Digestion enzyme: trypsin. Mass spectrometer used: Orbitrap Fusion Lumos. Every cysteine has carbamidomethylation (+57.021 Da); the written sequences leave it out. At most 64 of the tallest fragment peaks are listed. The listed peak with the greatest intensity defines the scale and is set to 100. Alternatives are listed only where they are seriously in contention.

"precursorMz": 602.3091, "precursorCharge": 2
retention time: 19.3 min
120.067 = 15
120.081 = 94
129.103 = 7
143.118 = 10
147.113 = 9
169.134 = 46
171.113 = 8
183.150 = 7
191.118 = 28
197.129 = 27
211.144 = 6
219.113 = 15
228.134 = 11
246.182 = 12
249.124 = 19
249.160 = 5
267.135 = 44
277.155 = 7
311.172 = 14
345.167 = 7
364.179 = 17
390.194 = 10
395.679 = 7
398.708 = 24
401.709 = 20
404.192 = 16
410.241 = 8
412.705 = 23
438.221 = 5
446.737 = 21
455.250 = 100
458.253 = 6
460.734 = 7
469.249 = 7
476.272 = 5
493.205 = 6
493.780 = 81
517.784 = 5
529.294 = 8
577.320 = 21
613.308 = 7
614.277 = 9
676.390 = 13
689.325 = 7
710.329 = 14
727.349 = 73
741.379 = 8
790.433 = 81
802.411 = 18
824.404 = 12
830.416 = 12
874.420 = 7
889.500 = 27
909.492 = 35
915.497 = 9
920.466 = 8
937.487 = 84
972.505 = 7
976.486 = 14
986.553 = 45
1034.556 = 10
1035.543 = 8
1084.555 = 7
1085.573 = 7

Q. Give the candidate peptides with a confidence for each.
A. LNNDRNPLFT
Conf.: confident

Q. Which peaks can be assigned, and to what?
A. 120.081 [imm. F], 937.487 [b8], 727.349 [b6], 267.135 [y2], 909.492 [a8], 412.705 [b7^2], 249.124 [y2-H2O], 364.179 [b6^2], 404.192 [b7-NH3^2], 120.067 [y1], 976.486 [y8], 710.329 [b6-NH3], 824.404 [b7], 228.134 [b2], 920.466 [b8-NH3], 460.734 [b8-NH3^2], 1084.555 [b9], 469.249 [b8^2], 613.308 [b5]

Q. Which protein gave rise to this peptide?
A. Semenogelin-1 (SEMG1, P04279), residues 453 to 462.

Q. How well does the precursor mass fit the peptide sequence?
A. The expected m/z is 602.3095, making the error -0.6 ppm.

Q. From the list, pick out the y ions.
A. y1, y2 and y8.

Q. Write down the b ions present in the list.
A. b2, b5, b6, b7, b8 and b9.